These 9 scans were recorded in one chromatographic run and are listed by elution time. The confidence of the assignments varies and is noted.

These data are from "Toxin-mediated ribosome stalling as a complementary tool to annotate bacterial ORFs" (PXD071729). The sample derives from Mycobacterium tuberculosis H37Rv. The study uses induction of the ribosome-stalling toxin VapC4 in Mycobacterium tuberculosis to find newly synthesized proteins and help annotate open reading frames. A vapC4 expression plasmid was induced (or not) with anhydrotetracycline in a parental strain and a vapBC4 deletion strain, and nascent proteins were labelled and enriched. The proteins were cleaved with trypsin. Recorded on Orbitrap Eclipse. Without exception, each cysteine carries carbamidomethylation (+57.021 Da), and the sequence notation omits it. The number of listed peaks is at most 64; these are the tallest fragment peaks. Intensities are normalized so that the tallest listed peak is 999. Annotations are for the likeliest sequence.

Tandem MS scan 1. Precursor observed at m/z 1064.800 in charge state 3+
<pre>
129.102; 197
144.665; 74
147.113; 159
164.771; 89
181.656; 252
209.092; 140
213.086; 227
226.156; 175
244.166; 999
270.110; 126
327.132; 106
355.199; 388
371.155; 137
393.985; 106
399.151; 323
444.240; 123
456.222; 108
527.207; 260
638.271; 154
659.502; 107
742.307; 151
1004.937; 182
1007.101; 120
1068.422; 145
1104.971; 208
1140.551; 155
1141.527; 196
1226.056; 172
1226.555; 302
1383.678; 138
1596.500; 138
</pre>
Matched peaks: 147.113 = y1+ +K; 244.166 = y2+ +P; 444.240 = y4+ +AE; 1140.551 = y12+; 1383.678 = y14+ +SR; 1226.056 = y24++; 213.086 = b2+ +PD; 270.110 = b3+ +G; 399.151 = b4+ +E; 527.207 = b5+ +Q; 742.307 = b7+ +SQ; 129.102 = y1-H2O+; 226.156 = y2-H2O+; 355.199 = y3-H2O+; 456.222 = y10-NH3++; 371.155 = a4+; 1226.555 = y24++ isotope
Best candidate: PDGEQSQPPAQEDAEDDSRPDAAEAAAAEPK [fairly confident, 90%]
Molecular formula: C129H198N38O57 | Stretches of unproven order: P1-D2, S6-Q7, P8-D17, S18-R19, P20-A27, A28-E29

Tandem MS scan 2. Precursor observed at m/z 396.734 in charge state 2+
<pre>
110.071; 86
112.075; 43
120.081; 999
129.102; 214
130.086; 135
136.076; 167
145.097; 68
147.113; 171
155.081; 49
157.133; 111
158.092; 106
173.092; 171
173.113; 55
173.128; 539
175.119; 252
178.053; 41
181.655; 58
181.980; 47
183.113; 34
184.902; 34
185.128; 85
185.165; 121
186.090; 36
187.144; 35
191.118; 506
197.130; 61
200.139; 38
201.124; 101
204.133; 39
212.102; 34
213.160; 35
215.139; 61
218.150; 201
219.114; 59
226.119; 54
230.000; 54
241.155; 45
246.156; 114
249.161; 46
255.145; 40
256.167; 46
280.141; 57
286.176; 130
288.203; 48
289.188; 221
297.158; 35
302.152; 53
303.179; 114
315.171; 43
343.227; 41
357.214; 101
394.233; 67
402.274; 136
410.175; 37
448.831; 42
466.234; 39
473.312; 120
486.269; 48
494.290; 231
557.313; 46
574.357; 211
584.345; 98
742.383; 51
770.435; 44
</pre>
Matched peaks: 147.113 = y1+ +K; 218.150 = y2+ +A; 289.188 = y3+ +A; 402.274 = y4+ +L; 473.312 = y5+ +A; 574.357 = y6+ +T; 219.114 = b2+ +AF; 129.102 = y1-H2O+; 130.086 = y1-NH3+; 200.139 = y2-H2O+; 201.124 = y2-NH3+; 302.152 = b3-H2O+; 486.269 = b5-H2O+; 557.313 = b6-H2O+; 191.118 = a2+; 145.097 = int TA-CO; 155.081 = int TA-H2O; 157.133 = int AL-CO; 173.092 = int TA; 185.128 = int AL; 256.167 = int ALA; 286.176 = int TAL; 357.214 = int TALA; 120.081 = imm. F
Best candidate: AFTALAAK [confident, 99%]
Molecular formula: C37H61N9O10 | Stretches of unproven order: A1-F2

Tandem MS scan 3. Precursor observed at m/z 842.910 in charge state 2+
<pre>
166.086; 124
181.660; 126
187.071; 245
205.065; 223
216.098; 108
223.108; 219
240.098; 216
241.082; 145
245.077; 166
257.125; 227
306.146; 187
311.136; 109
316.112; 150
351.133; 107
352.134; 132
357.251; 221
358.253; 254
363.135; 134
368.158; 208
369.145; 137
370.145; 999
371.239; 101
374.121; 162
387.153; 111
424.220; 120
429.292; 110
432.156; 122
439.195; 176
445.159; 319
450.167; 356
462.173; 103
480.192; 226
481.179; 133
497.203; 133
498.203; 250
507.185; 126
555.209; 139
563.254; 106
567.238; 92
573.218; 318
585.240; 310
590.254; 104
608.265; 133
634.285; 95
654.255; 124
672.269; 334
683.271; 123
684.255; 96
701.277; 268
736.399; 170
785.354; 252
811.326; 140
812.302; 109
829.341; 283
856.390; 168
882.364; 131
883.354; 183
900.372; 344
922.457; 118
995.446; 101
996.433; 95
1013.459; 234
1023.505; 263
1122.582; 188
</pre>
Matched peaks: 371.239 = y3+ +PVR; 736.399 = y6+ +PHM; 922.457 = y8+ +GE; 1023.505 = y9+ +T; 1122.582 = y10+ +V; 563.254 = b6+
Best candidate: TATTGMVTGEPHMPVR [fairly confident, 90%]
Molecular formula: C70H117N21O23S2 | Stretches of unproven order: T1-M6, G9-E10, P11-M13, P14-R16

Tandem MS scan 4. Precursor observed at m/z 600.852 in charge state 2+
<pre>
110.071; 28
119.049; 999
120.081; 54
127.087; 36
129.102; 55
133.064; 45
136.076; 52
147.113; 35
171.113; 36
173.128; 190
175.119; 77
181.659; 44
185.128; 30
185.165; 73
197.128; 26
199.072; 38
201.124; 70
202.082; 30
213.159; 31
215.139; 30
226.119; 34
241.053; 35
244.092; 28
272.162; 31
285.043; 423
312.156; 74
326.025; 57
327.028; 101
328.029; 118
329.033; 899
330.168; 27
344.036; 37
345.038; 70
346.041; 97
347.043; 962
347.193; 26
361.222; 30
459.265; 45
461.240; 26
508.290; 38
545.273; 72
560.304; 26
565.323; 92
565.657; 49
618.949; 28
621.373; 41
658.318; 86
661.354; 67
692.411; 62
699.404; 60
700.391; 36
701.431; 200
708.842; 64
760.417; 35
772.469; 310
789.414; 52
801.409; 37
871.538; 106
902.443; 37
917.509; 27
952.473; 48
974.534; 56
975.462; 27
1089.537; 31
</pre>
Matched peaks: 175.119 = y1+ +R; 701.431 = y7+; 772.469 = y8+ +A; 871.538 = y9+ +V; 330.168 = b3+ +ESL; 199.072 = b2-H2O+; 312.156 = b3-H2O+
Best candidate: ESLVAGGSLVLR [fairly confident, 90%]
Molecular formula: C52H93N15O17 | Stretches of unproven order: E1-L3, G6-L11
Likely also present: VLDVDQPTGLVTVEGGAK (3+, m/z 599.99): 147.113 = y1+; 213.159 = b2+; 461.240 = y5+; 560.304 = y6+; 661.354 = y7+; 760.417 = y8+

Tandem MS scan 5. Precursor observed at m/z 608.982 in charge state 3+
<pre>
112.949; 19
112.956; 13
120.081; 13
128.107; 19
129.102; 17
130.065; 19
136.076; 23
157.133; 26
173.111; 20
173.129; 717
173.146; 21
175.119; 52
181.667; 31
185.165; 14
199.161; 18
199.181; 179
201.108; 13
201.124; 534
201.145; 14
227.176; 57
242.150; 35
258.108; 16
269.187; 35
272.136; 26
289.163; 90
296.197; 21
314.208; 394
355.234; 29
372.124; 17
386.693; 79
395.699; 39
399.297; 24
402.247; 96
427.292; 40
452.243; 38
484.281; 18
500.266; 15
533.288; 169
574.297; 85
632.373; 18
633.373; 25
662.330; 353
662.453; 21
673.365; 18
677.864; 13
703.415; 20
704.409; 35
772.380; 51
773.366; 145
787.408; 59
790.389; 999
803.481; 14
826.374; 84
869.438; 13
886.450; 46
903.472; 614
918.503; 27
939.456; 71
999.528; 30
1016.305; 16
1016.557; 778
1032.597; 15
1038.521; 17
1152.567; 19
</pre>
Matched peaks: 175.119 = y1+ +R; 289.163 = y2+ +N; 402.247 = y3+ +I; 574.297 = y5+ +GD; 673.365 = y6+ +V; 787.408 = y7+ +N; 826.374 = b6+; 939.456 = b7+ +I; 1038.521 = b8+ +V; 1152.567 = b9+ +N; 272.136 = y2-NH3+; 120.081 = imm. F; 136.076 = imm. Y
Best candidate: FRTEYEIVNVGDINR [fairly confident, 90%]
Molecular formula: C80H125N23O26 | Stretches of unproven order: F1-E6, G11-D12
Likely also present: TVLIQEMINR (2+, m/z 608.84): 201.124 = b2+; 314.208 = b3+; 427.292 = b4+; 533.288 = y4+; 662.330 = y5+; 790.389 = y6+; 903.472 = y7+; 1016.557 = y8+

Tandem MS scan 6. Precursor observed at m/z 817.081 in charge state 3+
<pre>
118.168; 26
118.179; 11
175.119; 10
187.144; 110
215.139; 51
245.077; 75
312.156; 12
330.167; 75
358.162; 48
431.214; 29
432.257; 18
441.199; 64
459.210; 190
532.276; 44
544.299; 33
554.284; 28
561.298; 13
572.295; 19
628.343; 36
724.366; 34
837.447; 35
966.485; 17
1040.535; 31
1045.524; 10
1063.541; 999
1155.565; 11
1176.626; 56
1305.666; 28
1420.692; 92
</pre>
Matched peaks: 175.119 = y1+ +R; 628.343 = y5+; 1040.535 = y9+; 1155.565 = y10+ +D
Best candidate: IIVAGSSAEYGFVDPSEVPINER [tentative, 60%]
Likely also present: TIDEIPELYESAVR (2+, m/z 817.92): 215.139 = b2+; 330.167 = b3+; 432.257 = y4+; 459.210 = b4+; 561.298 = y5+; 572.295 = b5+; 724.366 = y6+; 837.447 = y7+; 966.485 = y8+; 1063.541 = y9+; 1176.626 = y10+; 1305.666 = y11+; 1420.692 = y12+

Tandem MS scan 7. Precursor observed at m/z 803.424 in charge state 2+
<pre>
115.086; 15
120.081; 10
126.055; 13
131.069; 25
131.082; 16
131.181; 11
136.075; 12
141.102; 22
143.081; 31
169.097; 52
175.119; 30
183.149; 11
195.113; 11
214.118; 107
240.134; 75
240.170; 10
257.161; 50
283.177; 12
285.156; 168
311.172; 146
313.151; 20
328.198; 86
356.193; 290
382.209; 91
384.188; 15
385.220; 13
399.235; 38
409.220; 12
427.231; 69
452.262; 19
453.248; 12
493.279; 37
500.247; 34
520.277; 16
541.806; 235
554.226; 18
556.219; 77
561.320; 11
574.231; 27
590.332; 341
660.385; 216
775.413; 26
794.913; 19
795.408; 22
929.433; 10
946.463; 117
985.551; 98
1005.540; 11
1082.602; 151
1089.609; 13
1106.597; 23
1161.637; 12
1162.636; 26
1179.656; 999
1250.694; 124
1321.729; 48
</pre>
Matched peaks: 175.119 = y1+ +R; 660.385 = y5+; 775.413 = y6+ +D; 1106.597 = y9+ +AFL; 385.220 = b3+ +RID; 500.247 = b4+ +D; 946.463 = b8+; 929.433 = b8-NH3+; 794.913 = precursor-NH3++; 120.081 = imm. F; 795.408 = precursor-NH3++ isotope
Best candidate: RIDDAFLDPLQFR [fairly confident, 90%]
Molecular formula: C73H112N20O21 | Stretches of unproven order: R1-D3, A5-L7, P9-F12
Likely also present: AAAAAAPPPLDVMAALR (2+, m/z 803.44): 143.081 = b2+; 214.118 = b3+; 285.156 = b4+; 356.193 = b5+; 427.231 = b6+; 561.320 = y5+; 985.551 = y9+; 1082.602 = y10+; 1179.656 = y11+; 1250.694 = y12+; 1321.729 = y13+

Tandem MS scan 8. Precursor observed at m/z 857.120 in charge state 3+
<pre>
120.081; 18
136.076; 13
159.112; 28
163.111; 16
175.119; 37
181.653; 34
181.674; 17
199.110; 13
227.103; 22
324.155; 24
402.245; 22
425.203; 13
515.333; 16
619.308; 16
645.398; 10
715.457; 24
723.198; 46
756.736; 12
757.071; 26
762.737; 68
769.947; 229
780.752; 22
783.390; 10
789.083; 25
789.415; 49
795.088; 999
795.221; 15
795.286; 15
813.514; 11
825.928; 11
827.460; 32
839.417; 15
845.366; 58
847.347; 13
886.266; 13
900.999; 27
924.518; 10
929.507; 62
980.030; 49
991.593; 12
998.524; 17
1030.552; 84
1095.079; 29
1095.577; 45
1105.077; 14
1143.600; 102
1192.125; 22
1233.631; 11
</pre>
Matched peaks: 175.119 = y1+ +R; 769.947 = y15++; 827.460 = y16++ +D; 900.999 = y17++ +F; 929.507 = y18++ +G; 980.030 = y19++ +T; 1030.552 = y20++ +T; 1095.079 = y21++ +E; 1143.600 = y22++ +P; 762.737 = y22+++; 1192.125 = y23++ +P; 795.088 = y23+++; 998.524 = y10-NH3+; 159.112 = a2+; 324.155 = int PPE; 425.203 = int PPET; 120.081 = imm. F; 1095.577 = y21++ isotope
Best candidate: SVPPETTGFDPLTVLTGGGRPMALR [fairly confident, 90%]
Molecular formula: C113H185N31O35S | Stretches of unproven order: S1-V2, P11-L24

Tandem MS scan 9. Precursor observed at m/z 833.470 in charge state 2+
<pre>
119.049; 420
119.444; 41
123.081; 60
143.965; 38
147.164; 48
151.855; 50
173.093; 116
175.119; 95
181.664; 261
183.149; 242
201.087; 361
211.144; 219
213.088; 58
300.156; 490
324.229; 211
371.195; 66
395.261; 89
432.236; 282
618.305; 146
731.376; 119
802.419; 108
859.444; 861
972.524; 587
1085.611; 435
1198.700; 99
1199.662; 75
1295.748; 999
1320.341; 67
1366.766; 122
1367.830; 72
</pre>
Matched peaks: 175.119 = y1+ +R; 432.236 = y3+ +AW; 618.305 = y5+ +AD; 731.376 = y6+ +I; 802.419 = y7+ +A; 859.444 = y8+ +G; 972.524 = y9+ +L; 1085.611 = y10+ +L; 1198.700 = y11+ +I; 1295.748 = y12+ +P; 201.087 = b2+ +AE; 300.156 = b3+ +V; 371.195 = b4+ +A; 173.093 = a2+; 183.149 = int PI-CO; 211.144 = int PI; 324.229 = int PIL
Best candidate: AEVAPILLGAIADAWR [confident, 99%]
Molecular formula: C77H124N20O21 | Stretches of unproven order: A1-E2, A12-D13, A14-W15